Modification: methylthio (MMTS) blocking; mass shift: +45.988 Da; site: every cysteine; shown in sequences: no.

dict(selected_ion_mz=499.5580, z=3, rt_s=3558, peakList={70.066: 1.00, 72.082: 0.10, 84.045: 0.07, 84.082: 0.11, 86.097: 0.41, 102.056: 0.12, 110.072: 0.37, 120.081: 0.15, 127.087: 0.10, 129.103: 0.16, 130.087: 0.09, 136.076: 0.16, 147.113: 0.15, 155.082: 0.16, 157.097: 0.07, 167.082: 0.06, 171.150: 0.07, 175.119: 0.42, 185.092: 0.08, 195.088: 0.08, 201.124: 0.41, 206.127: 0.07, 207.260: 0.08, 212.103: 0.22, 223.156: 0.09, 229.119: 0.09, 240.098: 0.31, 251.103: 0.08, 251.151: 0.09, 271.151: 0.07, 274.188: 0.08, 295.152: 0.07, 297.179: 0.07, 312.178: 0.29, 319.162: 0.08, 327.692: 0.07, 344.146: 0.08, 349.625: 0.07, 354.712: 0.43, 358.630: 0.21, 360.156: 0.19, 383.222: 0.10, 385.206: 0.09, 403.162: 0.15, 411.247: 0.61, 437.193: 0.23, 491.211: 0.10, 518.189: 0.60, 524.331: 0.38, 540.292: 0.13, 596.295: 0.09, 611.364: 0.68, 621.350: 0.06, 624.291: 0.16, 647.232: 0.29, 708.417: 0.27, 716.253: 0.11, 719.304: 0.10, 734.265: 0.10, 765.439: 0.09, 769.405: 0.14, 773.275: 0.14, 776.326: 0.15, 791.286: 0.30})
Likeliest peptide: GHFGPGAPGPMGDGDK, probability 0.90
Mods: none
Chemical formula: C64H93N19O21S
Calculated monoisotopic mass: 1495.6514 Da
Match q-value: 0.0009
Source protein: Homeobox protein Rhox5 (Rhox5, P52651)
Species: Mus musculus
Precursor neutral mass: 1495.652 Da
Order not fixed by the main ion series: G1-H2, F3-A7, P10-M11, G12-D13, G14-D15
Annotation: 70.066 P immonium; 84.082 K-NH3 immonium; 110.072 H immonium; 120.081 F immonium; 129.103 y1-H2O; 130.087 y1-NH3; 147.113 y1; 195.088 b2; 212.103 int. GPG; 319.162 y3; 360.156 y7++; 437.193 y9++; 491.211 y5; 596.295 a7; 624.291 b7; 719.304 y7; 776.326 y8

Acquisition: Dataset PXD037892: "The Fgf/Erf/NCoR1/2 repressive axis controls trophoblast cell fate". The sample was taken from Mus musculus. Digestion was done with trypsin. The technique used to fragment the peptides was HCD.